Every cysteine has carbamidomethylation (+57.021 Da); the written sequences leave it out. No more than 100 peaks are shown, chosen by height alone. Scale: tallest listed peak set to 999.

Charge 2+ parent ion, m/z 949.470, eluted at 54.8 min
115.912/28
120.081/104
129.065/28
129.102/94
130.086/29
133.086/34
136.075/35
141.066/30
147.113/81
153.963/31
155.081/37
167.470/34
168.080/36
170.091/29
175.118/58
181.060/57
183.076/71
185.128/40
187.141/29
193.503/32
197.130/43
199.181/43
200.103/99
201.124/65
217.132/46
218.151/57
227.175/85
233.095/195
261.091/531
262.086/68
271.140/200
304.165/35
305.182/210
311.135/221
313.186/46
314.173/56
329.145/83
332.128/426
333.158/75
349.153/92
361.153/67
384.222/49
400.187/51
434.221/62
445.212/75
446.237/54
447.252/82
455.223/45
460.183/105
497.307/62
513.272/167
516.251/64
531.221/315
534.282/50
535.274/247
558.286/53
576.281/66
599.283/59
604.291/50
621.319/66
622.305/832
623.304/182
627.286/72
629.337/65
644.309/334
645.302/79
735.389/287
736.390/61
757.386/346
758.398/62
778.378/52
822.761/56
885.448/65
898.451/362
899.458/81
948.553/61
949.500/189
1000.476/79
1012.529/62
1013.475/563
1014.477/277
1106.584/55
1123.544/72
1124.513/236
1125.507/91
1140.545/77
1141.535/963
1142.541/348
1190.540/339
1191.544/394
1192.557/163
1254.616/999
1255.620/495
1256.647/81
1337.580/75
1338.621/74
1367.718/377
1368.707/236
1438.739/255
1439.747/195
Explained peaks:
* 129.102 = y1-18
* 130.086 = y1-17
* 136.075 = imm Y
* 147.113 = y1
* 185.128 = internal-AL
* 199.181 = internal-LL-28
* 200.103 = internal-AQ
* 201.124 = y2-17
* 218.151 = y2
* 227.175 = internal-LL
* 233.095 = a2
* 261.091 = b2
* 271.140 = internal-AQA
* 305.182 = y3
* 311.135 = internal-EAQ-18
* 313.186 = internal-QAL
* 329.145 = internal-EAQ
* 332.128 = b3
* 384.222 = internal-AQAL
* 434.221 = y4
* 460.183 = b4
* 531.221 = b5
* 535.274 = y5
* 604.291 = y6-18
* 622.305 = y6
* 623.304 = y6 isotope
* 627.286 = b6-17
* 644.309 = b6
* 735.389 = y7
* 736.390 = y7 isotope
* 757.386 = b7
* 885.448 = b8
* 898.451 = y8
* 899.458 = y8 isotope
* 1000.476 = b9
* 1013.475 = y9
* 1014.477 = y9 isotope
* 1124.513 = y10-17
* 1125.507 = y10-17 isotope
* 1141.535 = y10
* 1142.541 = y10 isotope
* 1254.616 = y11
* 1255.620 = y11 isotope
* 1367.718 = y12
* 1438.739 = y13
* 1439.747 = y13 isotope
Candidate sequences:
1. MEAQALLQDYISTQ[Deamidated]SAK - 0.90
Mods: deamidation on Q14 | Monoisotopic mass: 1896.9139 Da | Bonds covered: 15 of 16 | Protein match: Alanyl-tRNA editing protein Aarsd1 (AARSD1, Q9BTE6) | Protein positions: 395-411 | Species: Homo sapiens | Order not shown by the fragments: M1-E2

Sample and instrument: The sample comes from Homo sapiens. The protease here was trypsin. Method used for fragmentation: HCD.